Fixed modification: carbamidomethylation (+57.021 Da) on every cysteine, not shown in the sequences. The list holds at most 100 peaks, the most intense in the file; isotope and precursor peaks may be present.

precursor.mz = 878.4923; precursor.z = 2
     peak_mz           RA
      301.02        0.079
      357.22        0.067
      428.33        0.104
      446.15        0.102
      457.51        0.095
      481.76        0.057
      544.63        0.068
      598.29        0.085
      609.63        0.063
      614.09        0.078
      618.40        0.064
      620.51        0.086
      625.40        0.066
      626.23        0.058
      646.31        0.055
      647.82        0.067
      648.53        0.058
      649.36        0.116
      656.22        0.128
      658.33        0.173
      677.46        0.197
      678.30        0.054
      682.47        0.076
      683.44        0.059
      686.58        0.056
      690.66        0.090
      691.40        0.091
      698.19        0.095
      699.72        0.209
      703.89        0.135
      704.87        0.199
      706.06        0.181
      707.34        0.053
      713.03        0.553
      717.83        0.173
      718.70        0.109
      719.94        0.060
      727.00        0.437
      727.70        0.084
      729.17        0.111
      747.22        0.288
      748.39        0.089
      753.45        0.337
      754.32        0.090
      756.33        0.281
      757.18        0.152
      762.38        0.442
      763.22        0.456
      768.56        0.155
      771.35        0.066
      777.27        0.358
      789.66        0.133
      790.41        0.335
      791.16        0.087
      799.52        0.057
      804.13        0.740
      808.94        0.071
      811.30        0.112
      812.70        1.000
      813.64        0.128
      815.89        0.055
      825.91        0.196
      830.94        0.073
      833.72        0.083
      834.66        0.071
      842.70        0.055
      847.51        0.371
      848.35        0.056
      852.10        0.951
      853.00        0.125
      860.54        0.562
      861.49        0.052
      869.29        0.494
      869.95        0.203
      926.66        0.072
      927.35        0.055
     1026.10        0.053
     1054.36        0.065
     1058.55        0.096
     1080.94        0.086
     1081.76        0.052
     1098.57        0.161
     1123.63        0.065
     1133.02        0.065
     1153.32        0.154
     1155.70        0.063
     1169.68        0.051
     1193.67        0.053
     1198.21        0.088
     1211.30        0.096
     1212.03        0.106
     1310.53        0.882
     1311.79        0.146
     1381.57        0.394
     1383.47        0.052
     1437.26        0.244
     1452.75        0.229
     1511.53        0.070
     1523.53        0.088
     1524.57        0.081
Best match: YHGVQILDTALVAAATL - 99%
Chemical formula: C80H130N20O24
Matched intensity: 24%
Bond coverage: 9 of 16
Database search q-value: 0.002
Protein's organism: Acetobacterium wieringae
Termini: one end was not made by the enzyme
Explained peaks:
- b2, 301.02
- y4-H2O, 357.22
- y5, 446.15
- y7, 658.33
- b6, 698.19
- b14++, 727.00
- y8, 729.17
- b15++, 762.38
- b7, 811.30
- prec-H2O++, 869.29
- y10-H2O, 927.35
- y11, 1058.55
- b10, 1098.57
- b11-H2O, 1193.67
- b12, 1310.53
- b13, 1381.57
- b14, 1452.75
- b15, 1523.53
- b15 iso1, 1524.57

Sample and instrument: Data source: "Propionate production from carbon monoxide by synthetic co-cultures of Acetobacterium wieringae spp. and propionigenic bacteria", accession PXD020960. Species in the dataset: Acetobacterium wieringae and Anaerotignum neopropionicum DSM 3847. Conditions of this sample: strain: Acetobacterium wieringae strain JM + Anaerotignum neopropionicum DSM 3847; material: cell pellet; treatment: carbon monoxide with 20 mM acetate; medium: basal medium with 1 mM formate, 0.1 g/L yeast extract, 20 mM acetate, CO/N2/CO2 (50:30:20) headspace; time: day 15; extract: SDS lysate, in-gel trypsin digest; fraction: gel slice 1. Proteins were cut into peptides with trypsin. Instrument: LTQ Orbitrap; fragmentation: CID. MS2 resolution: low (0.5 m/z tolerance).